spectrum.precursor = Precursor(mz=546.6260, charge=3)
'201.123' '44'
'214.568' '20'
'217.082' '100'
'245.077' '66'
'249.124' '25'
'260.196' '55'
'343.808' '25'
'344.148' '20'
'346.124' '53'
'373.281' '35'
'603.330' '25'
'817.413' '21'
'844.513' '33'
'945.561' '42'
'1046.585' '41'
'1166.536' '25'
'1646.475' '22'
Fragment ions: [(260.20, "y2"), (373.28, "y3"), (603.33, "y5"), (844.51, "y7"), (945.56, "y8"), (201.12, "b2"), (344.15, "internal IDD"), (346.12, "internal TDE")]
First choice: VTDEFTTKIDDLLK [90%]
Modified residues: none
Chemical formula: C73H120N16O26
Monoisotopic mass: 1636.8560 Da
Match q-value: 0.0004
Stretches of unproven order: V1-T2, D3-T6, K8-I9, L13-K14

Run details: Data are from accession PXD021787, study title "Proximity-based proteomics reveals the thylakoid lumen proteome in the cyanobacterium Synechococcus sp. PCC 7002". Species listed for the study: Synechococcus sp. and Picosynechococcus sp. PCC 7002. The sample: strain: PCC 7002; material: cells; medium: A+ medium, 37 °C, continuous light; treatment: biotin-phenol 2.5 mM 30 min then H2O2 10 mM 1 min (APEX2 labelling); extract: streptavidin enrichment of biotinylated proteins, on-bead trypsin digest. Enzymatic digestion was performed using trypsin. Recorded on Q Exactive HF-X. Multiply charged fragments may be listed at their singly charged m/z, since the data were charge-deconvoluted.